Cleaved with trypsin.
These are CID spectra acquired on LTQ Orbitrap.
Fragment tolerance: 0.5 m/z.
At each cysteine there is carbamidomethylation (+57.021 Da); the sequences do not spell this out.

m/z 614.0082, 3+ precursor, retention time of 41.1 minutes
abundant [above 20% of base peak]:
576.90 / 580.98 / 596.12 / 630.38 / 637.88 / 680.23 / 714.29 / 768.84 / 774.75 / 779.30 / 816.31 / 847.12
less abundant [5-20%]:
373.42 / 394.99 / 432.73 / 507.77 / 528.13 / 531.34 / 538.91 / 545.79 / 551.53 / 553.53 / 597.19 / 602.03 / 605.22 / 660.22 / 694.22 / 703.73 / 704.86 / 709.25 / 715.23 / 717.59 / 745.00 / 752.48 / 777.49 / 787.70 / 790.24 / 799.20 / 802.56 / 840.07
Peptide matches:
- ELGIPAVVGCGNATQLLK - 90%
Modifications: only the fixed ones | Molecular formula: C80H138N22O25S | Theoretical neutral mass: 1838.9924 Da | Mass error: +5.6 ppm | Backbone bonds with an ion: 7 of 17 | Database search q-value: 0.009 | Precursor neutral mass: 1839.003 Da | Residues whose order the peaks leave open: E1-L2, G3-I4, P5-A6, G9-A13, T14-L17
Fragment matches: 394.99 b4-H2O | 531.34 y10^2 | 580.98 b6 or y11^2 | 602.03 y5 | 630.38 y12^2 | 680.23 b7 | 714.29 y14^2 | 779.30 b8 | 799.20 y16^2 | 847.12 b17^2